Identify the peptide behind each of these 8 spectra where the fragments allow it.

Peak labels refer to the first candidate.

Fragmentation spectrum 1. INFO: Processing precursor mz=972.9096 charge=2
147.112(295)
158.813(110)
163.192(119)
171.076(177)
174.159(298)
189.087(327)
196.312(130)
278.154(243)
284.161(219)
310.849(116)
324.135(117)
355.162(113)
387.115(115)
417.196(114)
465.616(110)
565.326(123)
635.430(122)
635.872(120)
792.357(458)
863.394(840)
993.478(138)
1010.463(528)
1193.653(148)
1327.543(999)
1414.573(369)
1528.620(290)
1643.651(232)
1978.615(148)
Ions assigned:
mz,ion
147.112,y1+ +K
278.154,y2+ +M
792.357,y7+
863.394,y8+ +A
1010.463,y9+ +F
1327.543,y12+ +SDD
1414.573,y13+ +S
1528.620,y14+ +N
1643.651,y15+ +D
189.087,b2+ +TS
417.196,b4+ +ID
171.076,b2-H2O+
284.161,b3-H2O+
Potential peptides:
1. TSIDNSSDDFAANT[Formyl]AEMK, strong
Precursor mass error: -0.4 ppm | Bonds covered: 10 of 17

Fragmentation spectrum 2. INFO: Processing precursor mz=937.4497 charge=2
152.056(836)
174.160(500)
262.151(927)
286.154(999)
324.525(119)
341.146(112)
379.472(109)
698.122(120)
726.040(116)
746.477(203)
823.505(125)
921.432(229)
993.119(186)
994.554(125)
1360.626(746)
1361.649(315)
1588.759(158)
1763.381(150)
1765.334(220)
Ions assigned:
mz,ion
262.151,y2+ +SR
921.432,y9+
1360.626,y13+
1588.759,y15+ +LD
286.154,b2+ +VW
341.146,int PNE
Potential peptides:
1. VWLDPNEVSEISGAN[Deamidated]SR, strong
Precursor mass error: -0.3 ppm | Bonds covered: 4 of 16

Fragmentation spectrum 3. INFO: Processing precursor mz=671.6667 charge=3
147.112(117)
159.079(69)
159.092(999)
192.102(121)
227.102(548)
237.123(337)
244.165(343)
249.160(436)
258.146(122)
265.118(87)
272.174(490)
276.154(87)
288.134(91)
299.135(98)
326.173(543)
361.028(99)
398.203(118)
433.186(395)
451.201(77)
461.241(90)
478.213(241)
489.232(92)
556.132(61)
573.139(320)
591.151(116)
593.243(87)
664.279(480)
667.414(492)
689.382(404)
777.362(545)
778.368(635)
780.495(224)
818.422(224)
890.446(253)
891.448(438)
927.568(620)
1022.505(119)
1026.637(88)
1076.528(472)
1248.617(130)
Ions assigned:
mz,ion
147.112,y1+ +K
244.165,y2+ +P
689.382,y7+
818.422,y8+ +Q[Deamidated]
1022.505,y10+ +GF
1248.617,y12+ +PE
249.160,a2+
Potential peptides:
1. YLPEVYPEGFQ[Deamidated]GTSLSPK, strong
Precursor mass error: +0.2 ppm | Bonds covered: 6 of 17

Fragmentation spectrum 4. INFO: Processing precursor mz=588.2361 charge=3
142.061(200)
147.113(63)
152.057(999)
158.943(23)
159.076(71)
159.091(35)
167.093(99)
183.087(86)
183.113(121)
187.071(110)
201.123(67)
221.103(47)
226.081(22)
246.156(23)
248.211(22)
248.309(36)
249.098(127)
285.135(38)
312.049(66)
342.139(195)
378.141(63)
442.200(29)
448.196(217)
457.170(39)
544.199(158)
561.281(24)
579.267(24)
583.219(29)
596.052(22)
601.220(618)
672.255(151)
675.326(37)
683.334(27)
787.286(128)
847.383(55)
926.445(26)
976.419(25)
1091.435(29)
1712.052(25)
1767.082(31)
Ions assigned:
mz,ion
342.139,y2+ +H[Carbamidomethyl]E
457.170,y3+ +D
544.199,y4+ +S
601.220,y5+ +G
672.255,y6+ +A
787.286,y7+ +D
448.196,b3+ +YFH
561.281,b4+ +I
675.326,b5+ +N
847.383,b7+ +DG
976.419,b8+ +E
1091.435,b9+ +D
583.219,y5-H2O+
159.076,int GE-CO
187.071,int GE
285.135,int FH
Potential peptides:
1. YFHINDGEDAGSDH[Carbamidomethyl]E, weak
2. YFHINDGEDAGSDHE[Carbamidomethyl], very weak
Same sequence; the site is what is uncertain.

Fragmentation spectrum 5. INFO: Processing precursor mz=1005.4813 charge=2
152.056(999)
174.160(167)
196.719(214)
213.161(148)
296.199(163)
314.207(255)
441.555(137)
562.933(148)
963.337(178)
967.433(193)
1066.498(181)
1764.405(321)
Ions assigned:
mz,ion
967.433,y8+
1066.498,y9+ +V
213.161,b2+ +LV
314.207,b3+ +T
296.199,b3-H2O+
Potential peptides:
1. LVTVTEN[Deamidated]GEVSEFEAQEK, weak

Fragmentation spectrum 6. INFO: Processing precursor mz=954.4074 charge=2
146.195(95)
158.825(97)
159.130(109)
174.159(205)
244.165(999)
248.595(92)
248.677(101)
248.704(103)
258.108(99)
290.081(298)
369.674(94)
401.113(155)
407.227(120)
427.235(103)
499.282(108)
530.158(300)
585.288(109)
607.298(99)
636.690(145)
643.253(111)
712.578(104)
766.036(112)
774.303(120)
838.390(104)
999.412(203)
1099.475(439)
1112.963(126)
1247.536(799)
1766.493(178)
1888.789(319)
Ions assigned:
mz,ion
244.165,y2+ +PK
407.227,y3+ +Y
838.390,y7+
1099.475,y9+ +TC[Carbamidomethyl]
258.108,b2+ +QE
401.113,b3-NH3+
530.158,b4-NH3+
Potential peptides:
1. QEC[Carbamidomethyl]ELFTC[Carbamidomethyl]SDQTYPK isolated at M+2, strong
Bonds covered: 5 of 14

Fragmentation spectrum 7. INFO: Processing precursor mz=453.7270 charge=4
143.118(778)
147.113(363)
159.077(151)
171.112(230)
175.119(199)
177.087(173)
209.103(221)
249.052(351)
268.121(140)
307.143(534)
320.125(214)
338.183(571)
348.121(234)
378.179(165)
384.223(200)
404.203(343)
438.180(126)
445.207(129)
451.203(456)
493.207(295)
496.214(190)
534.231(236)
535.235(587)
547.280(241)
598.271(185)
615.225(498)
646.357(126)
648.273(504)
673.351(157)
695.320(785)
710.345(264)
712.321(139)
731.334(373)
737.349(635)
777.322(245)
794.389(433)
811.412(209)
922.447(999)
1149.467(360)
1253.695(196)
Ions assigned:
mz,ion
147.113,y1+ +K
307.143,y2+ +C[Carbamidomethyl]
378.179,y3+ +A
493.207,y4+ +N[Deamidated]
695.320,b6+
794.389,b7+ +V
922.447,b8+ +Q
Potential peptides:
1. RESGHQVQIGNIN[Deamidated]AC[Carbamidomethyl]K, moderate

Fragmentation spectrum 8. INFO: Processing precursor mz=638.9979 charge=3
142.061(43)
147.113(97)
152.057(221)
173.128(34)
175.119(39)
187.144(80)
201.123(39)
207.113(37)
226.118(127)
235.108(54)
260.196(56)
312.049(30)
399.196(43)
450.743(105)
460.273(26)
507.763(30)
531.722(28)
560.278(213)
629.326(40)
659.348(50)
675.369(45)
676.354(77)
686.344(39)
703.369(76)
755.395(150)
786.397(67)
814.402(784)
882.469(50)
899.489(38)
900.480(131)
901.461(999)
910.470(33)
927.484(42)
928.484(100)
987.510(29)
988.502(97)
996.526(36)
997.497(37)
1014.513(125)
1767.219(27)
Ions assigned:
mz,ion
147.113,y1+ +K
260.196,y2+ +L
460.273,y4+ +AQ[Deamidated]
676.354,y6+ +TD
901.461,y8+ +PQ
988.502,y9+ +S
629.326,b5+
686.344,b6+ +G
814.402,b7+ +Q
927.484,b8+ +I
1014.513,b9+ +S
507.763,b9++
786.397,y7-H2O+
399.196,b7-NH3++
910.470,b8-NH3+
997.497,b9-NH3+
187.144,a2+
899.489,a8+
173.128,int IS-CO
201.123,int IS
226.118,int PQ
Potential peptides:
1. TIREEGQISPQTDAQ[Deamidated]LK, moderate
2. TIREEGQISPQTDAQLK isolated at M+1, very weak
3. TIREEGQISPQ[Deamidated]TDAQLK, very weak

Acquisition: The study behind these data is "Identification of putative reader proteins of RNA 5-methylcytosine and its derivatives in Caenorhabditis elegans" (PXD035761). Source species: Caenorhabditis elegans. Cleaved with trypsin. Analysis was carried out on Q Exactive. Note that fragments of known charge are reported as if singly charged.